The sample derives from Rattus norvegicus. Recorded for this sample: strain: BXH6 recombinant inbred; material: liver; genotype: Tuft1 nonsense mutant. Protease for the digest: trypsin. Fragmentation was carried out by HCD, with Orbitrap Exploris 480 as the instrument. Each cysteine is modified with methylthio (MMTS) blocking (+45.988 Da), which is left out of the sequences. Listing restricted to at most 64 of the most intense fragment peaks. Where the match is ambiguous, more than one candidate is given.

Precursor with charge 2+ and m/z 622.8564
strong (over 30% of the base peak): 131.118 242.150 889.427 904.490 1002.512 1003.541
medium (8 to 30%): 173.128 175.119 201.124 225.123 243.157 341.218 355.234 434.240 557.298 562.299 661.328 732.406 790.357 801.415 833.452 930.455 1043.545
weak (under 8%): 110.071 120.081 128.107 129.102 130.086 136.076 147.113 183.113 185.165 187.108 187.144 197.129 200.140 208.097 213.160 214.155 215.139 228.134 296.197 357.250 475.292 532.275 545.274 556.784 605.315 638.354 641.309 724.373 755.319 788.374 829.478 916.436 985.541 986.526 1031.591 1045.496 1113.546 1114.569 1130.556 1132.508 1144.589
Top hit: LQVATAVQWTK (near certain)
PTMs: none
Molecular formula: C57H93N15O16
Calculated mass: 1243.6925 Da
Precursor mass error: +4.6 ppm
Share of listed intensity explained: 33%
Backbone bonds with an ion: 7 of 10
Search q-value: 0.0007
Organism: Rattus norvegicus
Precursor neutral mass: 1243.698 Da
Matched peaks: 242.15 is b2, 904.49 is y8, 225.12 is b2-NH3, 833.45 is y7, 341.22 is b3, 434.24 is y3, 562.30 is y4, 732.41 is y6, 214.16 is a2, 147.11 is y1, 200.14 is internal QV-CO, 228.13 is internal QV, 129.10 is y1-H2O, 986.53 is y9-NH3, 985.54 is y9-H2O, 545.27 is y4-NH3, 130.09 is y1-NH3